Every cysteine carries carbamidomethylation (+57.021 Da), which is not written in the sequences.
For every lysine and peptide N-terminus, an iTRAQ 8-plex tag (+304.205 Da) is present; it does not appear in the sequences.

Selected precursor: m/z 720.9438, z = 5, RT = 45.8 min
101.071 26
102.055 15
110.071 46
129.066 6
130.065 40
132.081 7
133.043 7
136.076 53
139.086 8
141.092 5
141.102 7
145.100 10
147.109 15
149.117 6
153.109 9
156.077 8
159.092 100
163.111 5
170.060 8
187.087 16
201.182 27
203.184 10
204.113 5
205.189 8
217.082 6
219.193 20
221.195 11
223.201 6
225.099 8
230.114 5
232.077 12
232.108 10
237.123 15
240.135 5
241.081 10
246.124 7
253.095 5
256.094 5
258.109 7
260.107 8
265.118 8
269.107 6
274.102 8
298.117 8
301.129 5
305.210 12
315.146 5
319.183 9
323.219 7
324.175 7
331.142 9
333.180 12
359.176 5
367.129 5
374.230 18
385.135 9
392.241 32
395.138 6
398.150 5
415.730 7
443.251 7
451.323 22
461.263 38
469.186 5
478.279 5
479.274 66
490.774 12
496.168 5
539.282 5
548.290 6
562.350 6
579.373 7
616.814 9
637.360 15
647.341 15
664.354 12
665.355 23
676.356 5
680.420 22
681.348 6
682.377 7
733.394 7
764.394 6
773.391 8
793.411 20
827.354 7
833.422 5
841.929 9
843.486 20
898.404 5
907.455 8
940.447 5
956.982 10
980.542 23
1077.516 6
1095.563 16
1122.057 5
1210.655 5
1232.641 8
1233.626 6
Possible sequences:
* SSWQEGDTYACVVMHEALHN(+0.98)HYTQK (0.99)
Elemental formula: C143[13C]14H234N42[15N]2O49S2; Calculated monoisotopic mass: 3599.7023 Da; Error: -5.5 ppm; Explained intensity: 65%; Precursor neutral mass: 3599.683 Da
Fragment ions:
immonium Q	101.071
immonium E	102.055
immonium H	110.071
immonium C(cam)	133.043
immonium Y	136.076
immonium W	159.092
int. DT	217.082
int. TQ	230.114
int. CV-CO	232.108
int. TY-CO	237.123
int. GDT-H2O	256.094
int. QE	258.109
int. CV	260.107
int. TY	265.118
int. MH	269.107
int. GDT	274.102
int. HY	301.129
whole tag	305.210
int. WQ	315.146
int. ACV	331.142
int. CVV	359.176
b1	392.241
int. YAC	395.138
int. MHE	398.150
y1	451.323
b2-H2O	461.263
int. MHEA	469.186
b2	479.274
y5++	490.774
y6-H2O++	539.282
y6++	548.290
y2-NH3	562.350
y2	579.373
y7++	616.814
a3	637.360
b3-H2O	647.341
y8-H2O++	664.354
b3	665.355
y3	680.420
y10-H2O++	764.394
y10++	773.391
b4	793.411
y11-NH3++	833.422
y11++	841.929
y4	843.486
y12++	907.455
y13++	956.982
y5	980.542
y15-H2O++	1077.516
y6	1095.563
y16++	1122.057
y7	1232.641

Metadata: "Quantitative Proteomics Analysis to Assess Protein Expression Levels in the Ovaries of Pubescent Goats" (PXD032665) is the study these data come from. Species sampled: Capra hircus. Experimental condition: strain: Anhui white goat; material: ovary; itraq mix: prepubertal and pubertal ovaries. The sample was digested using trypsin. The mass spectrometer was Q Exactive HF.